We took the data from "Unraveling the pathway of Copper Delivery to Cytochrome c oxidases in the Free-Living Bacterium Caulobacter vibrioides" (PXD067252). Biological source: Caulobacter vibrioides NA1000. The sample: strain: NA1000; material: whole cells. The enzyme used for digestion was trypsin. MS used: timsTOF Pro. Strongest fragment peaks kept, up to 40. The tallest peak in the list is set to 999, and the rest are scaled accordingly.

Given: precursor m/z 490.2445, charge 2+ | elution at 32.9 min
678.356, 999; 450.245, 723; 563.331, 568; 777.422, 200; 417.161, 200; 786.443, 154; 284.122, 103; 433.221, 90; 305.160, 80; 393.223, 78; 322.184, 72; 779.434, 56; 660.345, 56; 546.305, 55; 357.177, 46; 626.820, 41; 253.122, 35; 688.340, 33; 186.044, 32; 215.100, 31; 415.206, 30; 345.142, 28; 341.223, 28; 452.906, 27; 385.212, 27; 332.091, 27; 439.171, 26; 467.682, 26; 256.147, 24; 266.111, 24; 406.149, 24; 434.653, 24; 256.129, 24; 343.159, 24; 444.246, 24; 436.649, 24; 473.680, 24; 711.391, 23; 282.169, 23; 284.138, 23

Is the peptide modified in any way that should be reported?
Negative.

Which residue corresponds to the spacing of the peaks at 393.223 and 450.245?
Gap: 57.022 | Match: glycine (G) | Residue mass: 57.021

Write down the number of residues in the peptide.
9 residues.

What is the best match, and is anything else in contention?
- DSVDIGAFR: confident

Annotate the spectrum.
{"215.100": "VD internal", "282.169": "y5^2", "284.122": "b3-18", "305.160": "y2-17", "322.184": "y2", "357.177": "DIGA internal", "393.223": "y3", "417.161": "b4", "433.221": "y4-17", "450.245": "y4", "546.305": "y5-17", "563.331": "y5", "660.345": "y6-18", "678.356": "y6", "777.422": "y7"}